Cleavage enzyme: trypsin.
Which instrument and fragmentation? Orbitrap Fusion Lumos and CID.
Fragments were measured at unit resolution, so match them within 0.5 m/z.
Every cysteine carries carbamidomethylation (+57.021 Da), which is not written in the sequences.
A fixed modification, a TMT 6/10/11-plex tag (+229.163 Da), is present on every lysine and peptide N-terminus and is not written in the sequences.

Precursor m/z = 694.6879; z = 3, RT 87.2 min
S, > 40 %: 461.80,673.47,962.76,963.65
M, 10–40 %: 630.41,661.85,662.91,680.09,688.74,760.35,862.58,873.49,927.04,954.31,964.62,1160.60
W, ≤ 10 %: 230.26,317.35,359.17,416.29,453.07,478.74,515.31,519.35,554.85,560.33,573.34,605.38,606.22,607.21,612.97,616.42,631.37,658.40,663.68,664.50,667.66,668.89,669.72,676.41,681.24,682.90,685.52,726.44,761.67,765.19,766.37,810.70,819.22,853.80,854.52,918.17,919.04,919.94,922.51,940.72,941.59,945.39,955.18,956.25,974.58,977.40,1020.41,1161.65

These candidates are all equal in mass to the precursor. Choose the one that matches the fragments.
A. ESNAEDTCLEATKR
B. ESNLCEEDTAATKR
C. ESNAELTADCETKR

The answer is C.

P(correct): 99%
Peak annotations: y_5 at 922.51, y_5++ at 461.80, y_7++ at 554.85, y_8++ at 605.38, y_9++ at 661.85, y_10++ at 726.44, y_11++ at 761.67, y_12++ at 819.22, y_13++ at 862.58, b_1 at 359.17, b_3 at 560.33, b_5 at 760.35, b_6 at 873.49, b_7 at 974.58, b_9 at 1160.60, b_13++ at 954.31, y_3-NH3 at 616.42, precursor-H2O+++ at 688.74, b_9 isotope at 1161.65